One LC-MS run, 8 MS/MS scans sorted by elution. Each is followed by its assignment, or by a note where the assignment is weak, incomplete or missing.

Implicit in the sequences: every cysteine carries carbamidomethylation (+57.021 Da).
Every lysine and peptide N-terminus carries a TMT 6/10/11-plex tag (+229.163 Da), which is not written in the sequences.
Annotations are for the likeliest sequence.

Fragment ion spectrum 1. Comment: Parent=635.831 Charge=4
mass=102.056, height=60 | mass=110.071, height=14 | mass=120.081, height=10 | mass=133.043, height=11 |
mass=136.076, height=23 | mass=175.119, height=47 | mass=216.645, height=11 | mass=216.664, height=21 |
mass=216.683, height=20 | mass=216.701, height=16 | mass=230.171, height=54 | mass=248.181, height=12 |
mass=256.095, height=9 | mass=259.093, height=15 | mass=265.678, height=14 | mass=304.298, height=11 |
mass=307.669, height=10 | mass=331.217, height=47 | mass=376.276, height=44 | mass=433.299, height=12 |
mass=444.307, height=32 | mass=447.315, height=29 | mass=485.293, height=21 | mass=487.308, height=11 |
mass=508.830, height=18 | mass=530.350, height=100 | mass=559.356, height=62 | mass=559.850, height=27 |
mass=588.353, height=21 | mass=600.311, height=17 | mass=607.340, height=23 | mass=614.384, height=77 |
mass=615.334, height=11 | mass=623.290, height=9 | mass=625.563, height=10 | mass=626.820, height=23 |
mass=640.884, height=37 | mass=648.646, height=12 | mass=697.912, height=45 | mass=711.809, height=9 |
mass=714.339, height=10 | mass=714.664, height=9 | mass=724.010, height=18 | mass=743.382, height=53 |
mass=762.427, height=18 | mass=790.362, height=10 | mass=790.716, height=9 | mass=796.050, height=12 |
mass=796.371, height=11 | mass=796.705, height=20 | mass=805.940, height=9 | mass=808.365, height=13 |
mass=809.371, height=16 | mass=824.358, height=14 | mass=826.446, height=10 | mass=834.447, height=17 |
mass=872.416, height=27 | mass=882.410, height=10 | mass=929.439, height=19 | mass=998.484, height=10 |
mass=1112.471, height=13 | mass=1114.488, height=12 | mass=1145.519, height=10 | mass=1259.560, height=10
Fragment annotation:
ion	m/z
y(1)+ +K	376.276
y(2)+ +G	433.299
y(3)+ +P	530.350
y(3)++	265.678
y(4)++ +K	444.307
y(5)++ +E	508.830
y(6)++ +T	559.356
y(7)++ +Y	640.884
y(8)++ +N	697.912
y(9)++ +E	762.427
y(10)++ +S	805.940
y(11)++ +G	834.447
b(1)+ +T	331.217
b(3)+ +PG	485.293
b(5)+ +EE	743.382
b(6)+ +E	872.416
b(7)+ +G	929.439
b(9)+ +SE	1145.519
b(10)+ +N	1259.560
internal EE	259.093
internal EK	487.308
internal TEK	588.353
imm. E	102.056
imm. Y	136.076
intact tag	230.171
Proposed peptides:
#1 TPGEEEGSENYTEKPGK with an M+1 precursor 0.90
Calculated monoisotopic mass: 2538.3058 Da | Explained intensity: 55% | Bond coverage: 14 of 16 | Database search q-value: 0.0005

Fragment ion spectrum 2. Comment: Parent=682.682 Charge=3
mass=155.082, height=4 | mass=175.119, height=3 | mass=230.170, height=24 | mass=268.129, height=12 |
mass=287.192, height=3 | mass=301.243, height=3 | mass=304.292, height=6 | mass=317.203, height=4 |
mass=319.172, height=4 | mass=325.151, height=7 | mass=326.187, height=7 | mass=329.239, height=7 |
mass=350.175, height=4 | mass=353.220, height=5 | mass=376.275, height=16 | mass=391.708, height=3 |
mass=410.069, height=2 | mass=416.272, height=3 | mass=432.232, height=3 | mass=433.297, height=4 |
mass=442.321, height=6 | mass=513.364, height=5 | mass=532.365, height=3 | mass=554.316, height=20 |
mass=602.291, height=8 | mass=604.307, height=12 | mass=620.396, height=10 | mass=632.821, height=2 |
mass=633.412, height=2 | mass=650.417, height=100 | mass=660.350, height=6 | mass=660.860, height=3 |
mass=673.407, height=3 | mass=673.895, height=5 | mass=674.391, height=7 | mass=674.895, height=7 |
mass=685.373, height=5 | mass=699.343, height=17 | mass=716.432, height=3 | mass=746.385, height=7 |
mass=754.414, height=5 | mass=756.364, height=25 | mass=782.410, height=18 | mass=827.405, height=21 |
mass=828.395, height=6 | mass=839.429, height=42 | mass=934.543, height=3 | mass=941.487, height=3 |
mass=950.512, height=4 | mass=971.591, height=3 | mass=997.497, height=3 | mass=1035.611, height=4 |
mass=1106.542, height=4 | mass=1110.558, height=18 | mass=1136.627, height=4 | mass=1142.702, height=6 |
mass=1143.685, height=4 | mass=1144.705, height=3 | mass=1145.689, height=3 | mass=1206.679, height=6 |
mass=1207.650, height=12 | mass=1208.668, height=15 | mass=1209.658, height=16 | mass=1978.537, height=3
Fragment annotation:
ion	m/z
y(1)+ +R	175.119
y(3)+ +SG	319.172
y(6)+ +PGE	602.291
y(7)+ +P	699.343
y(7)++	350.175
y(8)+ +G	756.364
y(9)+ +A	827.405
y(11)+ +GL	997.497
y(12)+ +P(+15.99)	1110.558
y(13)++ +P	604.307
y(14)++ +G	632.821
b(1)+ +G	287.192
b(4)+ +PP(+15.99)G	554.316
b(6)+ +PM	782.410
b(7)+ +G	839.429
b(10)+ +PP(+15.99)G	1106.542
a(6)+	754.414
internal PP(+15.99)G	268.129
internal GPP(+15.99)G	325.151
intact tag	230.170
Proposed peptides:
#1 GPP(+15.99)GPMGPP(+15.99)GLAGPPGESGR 0.70
#2 something else 0.30

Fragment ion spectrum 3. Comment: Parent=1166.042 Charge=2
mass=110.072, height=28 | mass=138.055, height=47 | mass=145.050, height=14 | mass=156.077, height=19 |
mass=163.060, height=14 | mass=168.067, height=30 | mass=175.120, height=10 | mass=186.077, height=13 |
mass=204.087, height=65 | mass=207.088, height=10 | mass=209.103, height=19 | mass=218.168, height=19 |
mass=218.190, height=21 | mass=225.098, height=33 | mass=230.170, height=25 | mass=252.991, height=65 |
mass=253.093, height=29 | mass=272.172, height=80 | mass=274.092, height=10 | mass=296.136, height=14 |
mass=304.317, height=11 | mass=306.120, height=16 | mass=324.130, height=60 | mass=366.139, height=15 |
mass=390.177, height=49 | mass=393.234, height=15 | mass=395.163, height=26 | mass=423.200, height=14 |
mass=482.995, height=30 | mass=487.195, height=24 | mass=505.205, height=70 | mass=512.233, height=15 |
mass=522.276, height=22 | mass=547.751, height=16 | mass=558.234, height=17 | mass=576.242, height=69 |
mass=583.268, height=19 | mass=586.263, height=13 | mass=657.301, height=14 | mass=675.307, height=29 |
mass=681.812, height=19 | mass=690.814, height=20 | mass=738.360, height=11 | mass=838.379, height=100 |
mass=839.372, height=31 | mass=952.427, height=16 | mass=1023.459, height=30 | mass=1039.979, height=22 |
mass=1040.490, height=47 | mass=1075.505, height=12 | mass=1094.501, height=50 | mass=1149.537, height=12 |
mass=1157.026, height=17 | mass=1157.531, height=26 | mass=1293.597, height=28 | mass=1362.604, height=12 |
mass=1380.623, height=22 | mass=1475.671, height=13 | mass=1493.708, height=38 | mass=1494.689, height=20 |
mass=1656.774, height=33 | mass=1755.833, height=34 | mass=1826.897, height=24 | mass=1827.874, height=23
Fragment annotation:
ion	m/z
y(3)+ +HAY	390.177
y(4)+ +N(+0.98)	505.205
y(5)+ +A	576.242
y(6)+ +V	675.307
b(1)+ +Y	393.234
b(2)+ +E	522.276
b(6)+	838.379
b(8)+ +GG	952.427
b(9)+ +A	1023.459
b(10)+ +A	1094.501
b(12)+ +AQ	1293.597
b(13)+ +S	1380.623
b(14)+ +L	1493.708
b(15)+ +Y	1656.774
b(16)+ +V	1755.833
b(19)++ +AN(+0.98)H	1039.979
b(20)++ +A	1075.505
y(4)-H2O+	487.195
b(13)-H2O+	1362.604
prec-H2O++	1157.026
prec-NH3++	1157.531
internal HA	209.103
internal N(+0.98)H-CO	225.098
internal N(+0.98)H	253.093
internal AN(+0.98)H	324.130
internal VAN(+0.98)H	423.200
imm. H	110.072
intact tag	230.170
Proposed peptides:
#1 YEGSGDGGAAAQSLYVAN(+0.98)HAY 0.99
Calculated monoisotopic mass: 2330.0654 Da | Explained intensity: 52% | Bond coverage: 15 of 20 | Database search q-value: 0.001

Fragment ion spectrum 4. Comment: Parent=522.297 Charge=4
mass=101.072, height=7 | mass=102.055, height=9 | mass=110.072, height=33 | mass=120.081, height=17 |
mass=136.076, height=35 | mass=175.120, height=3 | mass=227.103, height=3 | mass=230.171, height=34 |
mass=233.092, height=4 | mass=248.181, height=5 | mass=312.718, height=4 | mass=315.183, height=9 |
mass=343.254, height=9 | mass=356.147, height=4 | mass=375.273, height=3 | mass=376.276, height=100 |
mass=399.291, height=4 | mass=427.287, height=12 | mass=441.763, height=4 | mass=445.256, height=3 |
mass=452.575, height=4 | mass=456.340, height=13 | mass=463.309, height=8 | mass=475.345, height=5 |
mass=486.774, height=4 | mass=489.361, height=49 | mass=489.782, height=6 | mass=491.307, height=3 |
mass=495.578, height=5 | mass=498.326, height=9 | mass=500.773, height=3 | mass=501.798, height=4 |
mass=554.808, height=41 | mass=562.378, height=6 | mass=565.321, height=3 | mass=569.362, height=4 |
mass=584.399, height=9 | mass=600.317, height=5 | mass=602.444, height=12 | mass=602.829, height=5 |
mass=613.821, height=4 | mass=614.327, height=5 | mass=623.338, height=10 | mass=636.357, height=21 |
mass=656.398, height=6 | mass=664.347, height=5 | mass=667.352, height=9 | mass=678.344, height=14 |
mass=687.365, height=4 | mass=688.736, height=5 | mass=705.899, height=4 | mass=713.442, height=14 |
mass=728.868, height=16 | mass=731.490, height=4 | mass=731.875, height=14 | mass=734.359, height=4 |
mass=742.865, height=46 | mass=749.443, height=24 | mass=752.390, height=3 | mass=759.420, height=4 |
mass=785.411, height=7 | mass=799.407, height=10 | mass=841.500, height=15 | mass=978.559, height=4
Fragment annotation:
ion	m/z
y(1)+ +K	376.276
y(2)+ +I	489.361
y(3)+ +L	602.444
y(4)+ +E	731.490
y(5)++ +E(+21.98)	441.763
y(7)++ +PE	554.808
y(8)++ +H	623.338
y(9)++ +Q	687.365
b(1)+ +L	343.254
b(2)+ +I	456.340
b(3)+ +Q	584.399
b(4)+ +E	713.442
b(5)+ +Q	841.500
b(6)+ +H	978.559
b(6)++	489.782
b(8)++ +PE	602.829
b(9)++ +E(+21.98)	678.344
b(10)++ +E	742.865
b(11)++ +L	799.407
y(8)-H2O++	614.327
internal PE	227.103
imm. Q	101.072
imm. E	102.055
imm. H	110.072
intact tag	230.171
Proposed peptides:
#1 LIQEQHPEEELIK with a sodium ion in place of a proton (+21.982 Da) (unlocalised) 0.90

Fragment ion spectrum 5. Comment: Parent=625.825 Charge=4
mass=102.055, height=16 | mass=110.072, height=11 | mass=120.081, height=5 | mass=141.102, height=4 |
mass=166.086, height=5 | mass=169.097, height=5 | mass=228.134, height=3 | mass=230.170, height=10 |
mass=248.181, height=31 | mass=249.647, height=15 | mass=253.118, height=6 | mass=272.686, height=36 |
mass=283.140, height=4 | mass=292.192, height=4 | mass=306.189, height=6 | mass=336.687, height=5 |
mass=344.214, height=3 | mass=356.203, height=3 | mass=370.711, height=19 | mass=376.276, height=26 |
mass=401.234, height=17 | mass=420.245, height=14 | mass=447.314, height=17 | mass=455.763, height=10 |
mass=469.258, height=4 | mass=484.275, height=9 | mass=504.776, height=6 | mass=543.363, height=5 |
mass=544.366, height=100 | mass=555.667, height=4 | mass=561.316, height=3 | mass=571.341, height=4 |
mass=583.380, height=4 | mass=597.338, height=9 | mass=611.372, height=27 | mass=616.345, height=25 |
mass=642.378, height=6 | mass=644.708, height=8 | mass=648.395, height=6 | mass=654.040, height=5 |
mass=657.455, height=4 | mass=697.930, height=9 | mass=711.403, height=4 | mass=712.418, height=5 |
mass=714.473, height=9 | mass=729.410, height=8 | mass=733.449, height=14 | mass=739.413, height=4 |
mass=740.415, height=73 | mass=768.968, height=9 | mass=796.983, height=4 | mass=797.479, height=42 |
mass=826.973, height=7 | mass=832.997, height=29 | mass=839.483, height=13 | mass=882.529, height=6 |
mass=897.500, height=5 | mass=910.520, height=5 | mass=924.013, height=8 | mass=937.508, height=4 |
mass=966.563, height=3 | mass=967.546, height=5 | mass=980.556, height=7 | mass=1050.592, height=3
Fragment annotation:
ion	m/z
y(1)+ +K	376.276
b(4)++	336.687
b(7)-H2O+	967.546
b(7)-H2O++	484.275
imm. E	102.055
imm. H	110.072
intact tag	230.170
Proposed peptides:
#1 YHAAVLTNSAEWEAACVK with a sodium ion in place of a proton (+21.982 Da) (unlocalised) 0.25
#2 something else 0.75

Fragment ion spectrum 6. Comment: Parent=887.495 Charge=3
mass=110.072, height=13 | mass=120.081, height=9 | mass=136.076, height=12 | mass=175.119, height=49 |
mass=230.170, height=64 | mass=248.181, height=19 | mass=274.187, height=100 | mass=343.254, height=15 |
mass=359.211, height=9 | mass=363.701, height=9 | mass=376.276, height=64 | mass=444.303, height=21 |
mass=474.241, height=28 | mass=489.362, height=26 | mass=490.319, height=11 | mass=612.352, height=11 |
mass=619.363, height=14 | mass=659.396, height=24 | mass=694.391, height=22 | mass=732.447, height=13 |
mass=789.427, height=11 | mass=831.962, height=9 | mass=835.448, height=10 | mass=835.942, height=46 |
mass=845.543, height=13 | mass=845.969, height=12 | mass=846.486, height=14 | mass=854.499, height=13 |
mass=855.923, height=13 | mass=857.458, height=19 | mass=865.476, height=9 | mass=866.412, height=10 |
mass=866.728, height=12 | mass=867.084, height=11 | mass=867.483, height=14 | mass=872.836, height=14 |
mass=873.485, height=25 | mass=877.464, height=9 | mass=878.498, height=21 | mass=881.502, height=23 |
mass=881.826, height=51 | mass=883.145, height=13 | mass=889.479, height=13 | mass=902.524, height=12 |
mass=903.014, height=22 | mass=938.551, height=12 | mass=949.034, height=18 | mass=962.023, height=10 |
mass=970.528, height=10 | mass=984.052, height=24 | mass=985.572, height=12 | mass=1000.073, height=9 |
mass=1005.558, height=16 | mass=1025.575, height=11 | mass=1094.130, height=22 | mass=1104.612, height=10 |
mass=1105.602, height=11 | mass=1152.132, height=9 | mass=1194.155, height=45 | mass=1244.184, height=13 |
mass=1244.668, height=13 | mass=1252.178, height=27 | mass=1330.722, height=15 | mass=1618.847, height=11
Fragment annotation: -
Proposed peptides: unknown

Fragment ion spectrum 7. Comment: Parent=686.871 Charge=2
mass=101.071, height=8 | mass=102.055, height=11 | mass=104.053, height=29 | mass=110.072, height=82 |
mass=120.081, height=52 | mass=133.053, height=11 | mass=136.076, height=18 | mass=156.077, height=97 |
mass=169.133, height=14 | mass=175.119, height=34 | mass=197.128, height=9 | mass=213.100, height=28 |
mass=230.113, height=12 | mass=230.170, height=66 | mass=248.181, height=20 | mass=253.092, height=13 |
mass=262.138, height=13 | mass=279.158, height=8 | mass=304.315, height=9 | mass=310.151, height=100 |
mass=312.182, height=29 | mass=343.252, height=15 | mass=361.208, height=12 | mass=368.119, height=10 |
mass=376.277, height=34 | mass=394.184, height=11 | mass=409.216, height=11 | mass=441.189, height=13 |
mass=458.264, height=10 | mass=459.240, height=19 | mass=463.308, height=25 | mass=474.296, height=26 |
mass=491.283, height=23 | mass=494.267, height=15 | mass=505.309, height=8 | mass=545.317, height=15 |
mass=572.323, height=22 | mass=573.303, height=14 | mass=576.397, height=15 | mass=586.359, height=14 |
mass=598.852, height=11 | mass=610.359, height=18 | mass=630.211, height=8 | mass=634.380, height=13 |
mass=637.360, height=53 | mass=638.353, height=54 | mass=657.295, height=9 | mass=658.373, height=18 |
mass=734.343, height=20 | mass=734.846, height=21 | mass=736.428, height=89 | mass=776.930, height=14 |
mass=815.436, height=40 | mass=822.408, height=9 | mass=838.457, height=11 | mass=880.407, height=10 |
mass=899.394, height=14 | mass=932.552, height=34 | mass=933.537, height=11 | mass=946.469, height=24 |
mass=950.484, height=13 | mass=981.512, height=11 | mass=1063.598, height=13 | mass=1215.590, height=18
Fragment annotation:
ion	m/z
y(1)+ +H	156.077
y(2)+ +G	213.100
y(3)+ +P	310.151
y(4)+ +M	441.189
b(1)+ +M	361.208
b(2)+ +L	474.296
b(3)+ +Y	637.360
b(4)+ +V	736.428
b(6)+ +PV	932.552
b(7)+ +M	1063.598
imm. M	104.053
imm. H	110.072
imm. Y	136.076
intact tag	230.170
Proposed peptides:
#1 MLYVPVMPGH 0.99
Calculated monoisotopic mass: 1371.7246 Da | Explained intensity: 44% | Bond coverage: 8 of 9 | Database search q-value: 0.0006 | Termini: one end was not made by the enzyme

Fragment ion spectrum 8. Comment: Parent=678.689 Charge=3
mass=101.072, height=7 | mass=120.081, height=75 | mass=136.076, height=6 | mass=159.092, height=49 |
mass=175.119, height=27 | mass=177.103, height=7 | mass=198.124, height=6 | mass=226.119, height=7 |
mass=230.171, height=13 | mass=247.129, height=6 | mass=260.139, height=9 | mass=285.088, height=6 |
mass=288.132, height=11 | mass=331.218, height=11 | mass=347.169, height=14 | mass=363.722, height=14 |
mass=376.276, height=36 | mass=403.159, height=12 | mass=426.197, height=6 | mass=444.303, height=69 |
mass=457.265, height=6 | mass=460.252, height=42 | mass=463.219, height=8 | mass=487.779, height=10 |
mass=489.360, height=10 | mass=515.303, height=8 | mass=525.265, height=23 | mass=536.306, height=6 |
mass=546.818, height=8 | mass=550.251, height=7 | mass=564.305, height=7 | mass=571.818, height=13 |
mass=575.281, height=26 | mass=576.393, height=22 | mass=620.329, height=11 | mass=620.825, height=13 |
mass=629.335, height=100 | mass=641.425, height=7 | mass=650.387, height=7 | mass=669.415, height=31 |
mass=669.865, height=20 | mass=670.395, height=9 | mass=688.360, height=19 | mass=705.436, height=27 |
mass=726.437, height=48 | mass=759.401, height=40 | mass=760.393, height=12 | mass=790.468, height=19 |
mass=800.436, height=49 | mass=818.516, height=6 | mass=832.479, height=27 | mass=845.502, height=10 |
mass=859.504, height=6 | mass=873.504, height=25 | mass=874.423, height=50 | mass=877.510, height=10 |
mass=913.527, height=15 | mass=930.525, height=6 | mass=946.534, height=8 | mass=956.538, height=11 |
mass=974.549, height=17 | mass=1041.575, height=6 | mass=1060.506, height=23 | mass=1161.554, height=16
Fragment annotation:
ion	m/z
y(1)+ +R	175.119
y(3)+ +GD	347.169
y(4)+ +L	460.252
y(5)+ +D	575.281
y(6)+ +L	688.360
y(7)+ +A	759.401
y(8)+ +D	874.423
y(9)+ +W	1060.506
y(10)+ +T	1161.554
b(1)+ +T	331.218
b(2)+ +L	444.303
b(4)+ +PQ	669.415
b(5)+ +G	726.437
b(6)+ +F	873.504
b(7)+ +T	974.549
b(7)-H2O+	956.538
internal PQ-CO	198.124
internal PQ	226.119
internal TWD	403.159
imm. Q	101.072
imm. F	120.081
imm. W	159.092
intact tag	230.171
Proposed peptides:
#1 TLPQGFTWDALDLGDR 0.99
Calculated monoisotopic mass: 2033.0421 Da | Explained intensity: 52% | Bond coverage: 13 of 15 | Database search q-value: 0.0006 | Termini: one end was not made by the enzyme

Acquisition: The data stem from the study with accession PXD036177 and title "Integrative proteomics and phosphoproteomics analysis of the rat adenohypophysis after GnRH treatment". The sample under study is from Rattus norvegicus. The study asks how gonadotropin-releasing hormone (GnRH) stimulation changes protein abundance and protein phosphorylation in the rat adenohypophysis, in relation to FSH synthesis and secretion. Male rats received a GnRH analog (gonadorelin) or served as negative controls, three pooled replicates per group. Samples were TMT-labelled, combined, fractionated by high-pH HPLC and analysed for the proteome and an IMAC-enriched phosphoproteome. Digestion: trypsin. Acquisition: HCD on Q Exactive HF.